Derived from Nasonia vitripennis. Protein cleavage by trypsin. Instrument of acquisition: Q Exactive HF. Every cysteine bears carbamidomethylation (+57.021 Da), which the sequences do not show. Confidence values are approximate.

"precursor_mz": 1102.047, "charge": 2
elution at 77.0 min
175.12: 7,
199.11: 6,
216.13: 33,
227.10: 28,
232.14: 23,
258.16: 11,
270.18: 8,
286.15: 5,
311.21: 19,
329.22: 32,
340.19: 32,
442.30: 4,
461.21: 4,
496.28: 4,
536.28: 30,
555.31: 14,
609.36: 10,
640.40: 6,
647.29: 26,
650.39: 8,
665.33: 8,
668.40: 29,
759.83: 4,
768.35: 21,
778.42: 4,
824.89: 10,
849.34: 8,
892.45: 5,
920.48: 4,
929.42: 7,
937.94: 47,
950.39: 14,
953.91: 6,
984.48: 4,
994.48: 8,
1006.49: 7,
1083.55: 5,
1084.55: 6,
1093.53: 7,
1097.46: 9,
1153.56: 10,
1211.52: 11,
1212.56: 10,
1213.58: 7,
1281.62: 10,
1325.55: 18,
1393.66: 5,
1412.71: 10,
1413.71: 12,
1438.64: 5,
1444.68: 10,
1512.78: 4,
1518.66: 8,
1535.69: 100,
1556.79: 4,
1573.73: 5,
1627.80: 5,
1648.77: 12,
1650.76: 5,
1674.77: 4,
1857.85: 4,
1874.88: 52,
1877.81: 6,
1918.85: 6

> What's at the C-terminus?
Arginine, symbol R.

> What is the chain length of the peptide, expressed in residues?
It contains 19 residues.

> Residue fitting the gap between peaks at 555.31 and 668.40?
It works out to 113.09, which fits leucine or isoleucine (L/I) (residue mass 113.08).

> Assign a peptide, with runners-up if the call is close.
SKIPELPINNFTSDWNDGR
Posterior probability: 99%

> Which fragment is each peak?
y13 at 1535.69, y16 at 1874.88, y16^2 at 937.94, b2 at 216.13, b3 at 329.22, internal IPE at 340.19, b6 at 668.40, internal PE at 227.10, y5 at 647.29, y2 at 232.14, y13^2 at 768.35, b3-H2O at 311.21, y11 at 1325.55, b5 at 555.31, y8 at 950.39, y14 at 1648.77, y14^2 at 824.89, y9 at 1097.46, y7 at 849.34, y17^2 at 994.48, b6-H2O at 650.39, y13-NH3 at 1518.66, y16-NH3^2 at 929.42, precursor-NH3^2 at 1093.53, y1 at 175.12, a6 at 640.40, b2-NH3 at 199.11, y12 at 1438.64, y16-NH3 at 1857.85, b14 at 1556.79, y4 at 461.21, y13-NH3^2 at 759.83

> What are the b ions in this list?
b2, b3, b5, b6 and b14.